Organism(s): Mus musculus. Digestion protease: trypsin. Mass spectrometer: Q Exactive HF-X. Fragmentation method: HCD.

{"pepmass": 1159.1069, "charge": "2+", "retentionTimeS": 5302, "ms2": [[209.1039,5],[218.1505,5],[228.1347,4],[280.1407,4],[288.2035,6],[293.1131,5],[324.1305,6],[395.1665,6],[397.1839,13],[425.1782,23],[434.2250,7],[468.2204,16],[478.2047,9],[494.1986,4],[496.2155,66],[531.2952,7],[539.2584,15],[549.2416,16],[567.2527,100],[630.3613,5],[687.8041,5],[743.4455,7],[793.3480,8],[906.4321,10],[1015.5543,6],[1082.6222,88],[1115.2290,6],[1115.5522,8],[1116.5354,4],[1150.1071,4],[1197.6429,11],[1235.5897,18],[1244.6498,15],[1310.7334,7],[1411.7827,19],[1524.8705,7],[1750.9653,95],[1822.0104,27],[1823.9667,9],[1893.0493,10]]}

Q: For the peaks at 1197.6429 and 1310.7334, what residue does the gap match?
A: Measured gap 113.0905 versus residue mass 113.0841: a match to leucine or isoleucine (L/I).

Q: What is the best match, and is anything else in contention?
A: TADHAAPEITLDPLEIVGGEIR
Reliability: secure, 99%

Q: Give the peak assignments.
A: b6 567.2527 | y16 1750.9653 | y10 1082.6222 | b5 496.2155 | y17 1822.0104 | b4 425.1782 | y13 1411.7827 | b12 1235.5897 | a5 468.2204 | b6-H2O 549.2416 | a6 539.2584 | a4 397.1839 | y11 1197.6429 | b9 906.4321 | y18 1893.0493 | b5-H2O 478.2047 | b8 793.3480 | y12 1310.7334 | y7 743.4455 | y14 1524.8705 | y5 531.2952 | int. ADH 324.1305 | y2 288.2035 | int. ADHA 395.1665 | y19 2+ 1015.5543 | int. HA 209.1039 | y6 630.3613 | precursor-H2O 2+ 1150.1071 | int. HAA 280.1407